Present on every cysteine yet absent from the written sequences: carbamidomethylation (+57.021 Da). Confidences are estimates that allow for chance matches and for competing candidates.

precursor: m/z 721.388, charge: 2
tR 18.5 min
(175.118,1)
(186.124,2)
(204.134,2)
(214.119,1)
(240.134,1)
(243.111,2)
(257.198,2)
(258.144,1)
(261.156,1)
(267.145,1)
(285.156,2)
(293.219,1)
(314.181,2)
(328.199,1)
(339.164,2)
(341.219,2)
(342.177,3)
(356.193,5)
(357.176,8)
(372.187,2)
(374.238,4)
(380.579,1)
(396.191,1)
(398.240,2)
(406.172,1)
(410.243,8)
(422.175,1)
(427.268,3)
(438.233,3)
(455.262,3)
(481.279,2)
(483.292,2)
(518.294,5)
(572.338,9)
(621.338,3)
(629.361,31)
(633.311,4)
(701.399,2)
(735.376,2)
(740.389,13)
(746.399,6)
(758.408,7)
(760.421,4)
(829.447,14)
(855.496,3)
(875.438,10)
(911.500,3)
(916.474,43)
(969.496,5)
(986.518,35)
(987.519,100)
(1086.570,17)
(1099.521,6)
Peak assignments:
ion	m/z
y2-H2O	186.124
y2	204.134
internal-NV	214.119
internal-VAS-H2O	240.134
internal-GAN	243.111
internal-VAS	258.144
internal-ANV	285.156
a4	328.199
b4-NH3	339.164
internal-GANV	342.177
b4	356.193
internal-NVAS	372.187
y4	374.238
a5	427.268
b5-NH3	438.233
b5	455.262
y6	572.338
y7	629.361
y8-H2O	740.389
y8	758.408
y9	829.447
y10	916.474
y11-H2O	969.496
y11	987.519
y12	1086.570
Best match: LGANVASAQ(deam)GPTGLGK [confident, 98%]
Modifications: deamidation on Q9
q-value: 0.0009
From protein: Photosystem II CP43 reaction center protein (psbC, P10898)
Protein positions: 312-327
Precursor neutral mass: 1440.761 Da
Order not fixed by the main ion series: L1-N4, P11-T12, G13-L14, G15-K16

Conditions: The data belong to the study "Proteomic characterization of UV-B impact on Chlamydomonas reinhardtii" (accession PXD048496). Taxon: Chlamydomonas reinhardtii. Protease for the digest: trypsin. The measurements were made on Q Exactive HF.